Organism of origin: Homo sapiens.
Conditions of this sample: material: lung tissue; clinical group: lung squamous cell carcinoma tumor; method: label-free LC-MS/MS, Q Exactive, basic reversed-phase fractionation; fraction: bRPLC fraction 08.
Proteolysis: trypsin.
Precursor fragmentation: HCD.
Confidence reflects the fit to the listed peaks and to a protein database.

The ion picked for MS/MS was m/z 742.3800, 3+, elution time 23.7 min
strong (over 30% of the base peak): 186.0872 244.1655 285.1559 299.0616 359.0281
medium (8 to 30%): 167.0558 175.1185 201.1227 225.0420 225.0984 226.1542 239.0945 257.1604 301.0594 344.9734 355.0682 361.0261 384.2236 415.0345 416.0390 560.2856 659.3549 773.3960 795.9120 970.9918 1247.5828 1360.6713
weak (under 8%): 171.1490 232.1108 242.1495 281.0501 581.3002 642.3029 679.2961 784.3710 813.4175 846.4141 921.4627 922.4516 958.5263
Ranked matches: {"(+43.01)-AAVVESHKLGGTC(+57.02)VNVGC(+57.02)VPK": "99%"}
Modifications: carbamylation on the N-terminus, carbamidomethylation on C13 and carbamidomethylation on C18
Molecular formula: C93H157N29O30S2
Share of listed intensity explained: 50%
Protein: Glutathione reductase, mitochondrial (GSR, P00390)
Neutral mass: 2224.118 Da
Order taken from the database: A1-A2, E5-S6, H7-K8, G10-V14, G17-V19, P20-K21
Explained peaks: [(186.09, "b2"), (244.17, "y2"), (285.16, "b3"), (257.16, "a3"), (560.29, "y5"), (773.40, "y7"), (1360.67, "y13"), (226.15, "y2-H2O"), (1247.58, "y12"), (970.99, "y18++"), (384.22, "b4"), (659.35, "y6"), (225.10, "internal SH"), (813.42, "y15++")]